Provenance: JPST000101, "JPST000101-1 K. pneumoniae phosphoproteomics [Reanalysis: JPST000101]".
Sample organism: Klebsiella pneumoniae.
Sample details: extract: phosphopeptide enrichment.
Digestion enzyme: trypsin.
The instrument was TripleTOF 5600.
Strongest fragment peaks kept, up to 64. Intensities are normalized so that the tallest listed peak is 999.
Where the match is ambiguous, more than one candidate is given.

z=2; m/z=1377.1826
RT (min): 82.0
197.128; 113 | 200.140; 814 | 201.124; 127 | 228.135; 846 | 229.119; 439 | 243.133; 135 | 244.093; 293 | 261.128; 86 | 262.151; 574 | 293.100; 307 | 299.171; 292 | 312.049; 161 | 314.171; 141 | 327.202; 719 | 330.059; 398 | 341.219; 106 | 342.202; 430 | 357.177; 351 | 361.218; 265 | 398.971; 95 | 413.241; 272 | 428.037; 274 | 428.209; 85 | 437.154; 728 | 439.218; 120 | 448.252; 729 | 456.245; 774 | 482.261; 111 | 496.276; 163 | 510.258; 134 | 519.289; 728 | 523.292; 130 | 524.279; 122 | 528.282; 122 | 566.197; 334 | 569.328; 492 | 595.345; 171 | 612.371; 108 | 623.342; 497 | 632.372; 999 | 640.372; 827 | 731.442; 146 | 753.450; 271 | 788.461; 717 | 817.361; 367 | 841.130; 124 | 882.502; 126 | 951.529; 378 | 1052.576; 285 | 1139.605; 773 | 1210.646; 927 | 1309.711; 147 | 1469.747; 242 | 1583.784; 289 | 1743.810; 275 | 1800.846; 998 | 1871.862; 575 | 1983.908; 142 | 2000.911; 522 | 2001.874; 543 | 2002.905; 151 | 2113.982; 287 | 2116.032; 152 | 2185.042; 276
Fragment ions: a2 200.14, internal VE-CO 201.12, b2 228.14, internal VE 229.12, internal EL 243.13, y2 262.15, internal ELA 314.17, b3 327.20, internal GVLA 341.22, internal IVE 342.20, y3 361.22, internal VELA 413.24, b4-NH3 439.22, y4 448.25, b4 456.25, y5 519.29, b5 569.33, a6 612.37, b6-NH3 623.34, y6 632.37, b6 640.37, y7 731.44, b7 753.45, y8 788.46, b8 882.50, y9 951.53, y10 1052.58, y11 1139.61, y12 1210.65, y13 1309.71, y14 1469.75, y15 1583.78, y16 1743.81, y17 1800.85, y18 1871.86, y19-NH3 1983.91, y19 2000.91, y20 2113.98, y21 2185.04
Assignment: NIVELAIEAGC(+57.02)NC(+57.02)VASTYGVLASVSR
Conf.: secure
Elemental formula: C116H193N33O40S2; Monoisotopic mass: 2752.3524 Da; Intensity explained: 75%; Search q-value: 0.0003; Precursor neutral mass: 2752.351 Da; Residues whose order the peaks leave open: N1-I2, S25-R26